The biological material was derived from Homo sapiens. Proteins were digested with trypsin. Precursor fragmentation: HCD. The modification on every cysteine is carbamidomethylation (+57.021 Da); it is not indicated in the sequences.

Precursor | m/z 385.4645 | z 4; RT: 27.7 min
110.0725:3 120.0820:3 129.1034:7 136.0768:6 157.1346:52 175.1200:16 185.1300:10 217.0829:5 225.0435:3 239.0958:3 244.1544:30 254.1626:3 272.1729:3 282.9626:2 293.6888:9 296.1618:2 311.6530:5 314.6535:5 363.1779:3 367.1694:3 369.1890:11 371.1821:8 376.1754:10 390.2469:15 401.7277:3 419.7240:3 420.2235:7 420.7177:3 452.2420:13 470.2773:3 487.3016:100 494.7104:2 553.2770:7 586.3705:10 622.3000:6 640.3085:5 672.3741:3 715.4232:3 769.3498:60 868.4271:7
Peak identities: y1 +R (175.12), y3 +SK (390.25), y4 +P (487.30), y4 2+ (244.15), y5 +V (586.37), y5 2+ (293.69), y7 2+ +SE (401.73), y12 3+ (452.24), b2 +AL (185.13), y4-NH3 (470.28), a2 (157.13), internal-SE (217.08), internal-PR (254.16), internal-PRD (369.19), internal-PRDPS (553.28), internal-PRDPSS (640.31)
Candidate peptides: {"ALPRDPSSEVPSKR": "near certain, 99%"}
Cleavages seen: 6 of 13; Species: Homo sapiens; Neutral mass: 1537.829 Da; Order taken from the database: A1-L2, P3-S7, S8-E9, S12-K13